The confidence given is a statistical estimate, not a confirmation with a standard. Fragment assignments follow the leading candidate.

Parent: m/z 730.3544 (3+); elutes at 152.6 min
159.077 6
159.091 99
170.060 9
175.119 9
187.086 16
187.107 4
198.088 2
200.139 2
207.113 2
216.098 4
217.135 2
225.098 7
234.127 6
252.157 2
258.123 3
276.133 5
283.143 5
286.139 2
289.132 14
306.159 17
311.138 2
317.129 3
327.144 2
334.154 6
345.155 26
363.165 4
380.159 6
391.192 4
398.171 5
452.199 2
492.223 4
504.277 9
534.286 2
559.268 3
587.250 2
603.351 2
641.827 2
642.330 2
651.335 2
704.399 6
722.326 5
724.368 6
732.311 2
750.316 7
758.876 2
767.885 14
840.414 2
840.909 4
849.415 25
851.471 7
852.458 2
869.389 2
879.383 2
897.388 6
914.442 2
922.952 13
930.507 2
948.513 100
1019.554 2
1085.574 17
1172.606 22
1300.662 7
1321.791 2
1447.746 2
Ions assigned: 175.119 (y_1+), 391.192 (y_3+), 504.277 (y_4+), 603.351 (y_5+), 704.399 (y_6+), 948.513 (y_8+), 1085.574 (y_9+), 1172.606 (y_10+), 1300.662 (y_11+), 724.368 (y_12++), 767.885 (y_13++), 849.415 (y_14++), 922.952 (y_15++), 159.077 (b_2+), 345.155 (b_3+), 492.223 (b_4+), 930.507 (y_8-H2O+), 534.286 (y_9-H2O++), 641.827 (y_11-H2O++), 758.876 (y_13-H2O++), 840.414 (y_14-H2O++), 840.909 (y_14-NH3++), 914.442 (y_15-NH3++), 327.144 (b_3-H2O+), 198.088 (internal QS-H2O), 216.098 (internal QS), 225.098 (internal SH), 258.123 (internal AW), 276.133 (internal FQ), 283.143 (internal FY-CO), 306.159 (internal WF-CO), 311.138 (internal FY), 334.154 (internal WF), 363.165 (internal SFQ), 380.159 (internal FYS-H2O), 398.171 (internal FYS), 159.091 (Imm-W), 642.330 (y_11-H2O++ M+1)
Candidate: SAWFYSFQSHPFTVLSER, 0.99
Mass error: +1.6 ppm; Matched intensity: 81%; Backbone bonds with an ion: 14 of 17; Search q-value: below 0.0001

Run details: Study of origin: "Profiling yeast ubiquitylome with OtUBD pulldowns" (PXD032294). Sampled organism(s): Saccharomyces cerevisiae. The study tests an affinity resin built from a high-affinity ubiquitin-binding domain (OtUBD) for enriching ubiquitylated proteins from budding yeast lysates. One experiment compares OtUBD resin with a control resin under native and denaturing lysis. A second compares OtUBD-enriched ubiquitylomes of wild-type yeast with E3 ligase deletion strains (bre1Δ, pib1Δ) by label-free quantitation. Recorded for this sample: material: whole cell lysate, affinity pulldown eluate; medium: YPD; time: mid-exponential phase. Digestion: trypsin. What were the spectra measured on? Q Exactive.